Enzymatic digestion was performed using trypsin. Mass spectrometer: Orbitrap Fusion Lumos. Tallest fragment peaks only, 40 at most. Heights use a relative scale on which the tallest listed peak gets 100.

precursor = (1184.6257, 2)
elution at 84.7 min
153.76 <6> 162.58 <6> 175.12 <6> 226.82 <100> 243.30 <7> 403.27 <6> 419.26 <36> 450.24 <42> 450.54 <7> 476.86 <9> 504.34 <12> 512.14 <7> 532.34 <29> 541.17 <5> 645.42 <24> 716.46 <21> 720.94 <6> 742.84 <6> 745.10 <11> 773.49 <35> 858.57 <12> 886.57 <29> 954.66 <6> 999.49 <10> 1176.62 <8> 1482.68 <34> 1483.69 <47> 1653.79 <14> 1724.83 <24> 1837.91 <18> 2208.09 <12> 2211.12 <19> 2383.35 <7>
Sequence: [TMTpro]-NIIAGLPGAEEGYTLDQFR
Match confidence: almost certain, 99%
Molecular formula: C100[13C]7H167N25[15N]2O33; Calculated monoisotopic mass: 2367.2395 Da; Matched intensity: 54%; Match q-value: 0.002; Observed mass: 2367.237 Da
Identified fragments: 175.12 [y1], 450.24 [y3], 999.49 [y8], 1482.68 [y13], 419.26 [b1], 532.34 [b2], 645.42 [b3], 716.46 [b4], 773.49 [b5], 886.57 [b6], 504.34 [a2], 858.57 [a6], 1483.69 [y13 isotope]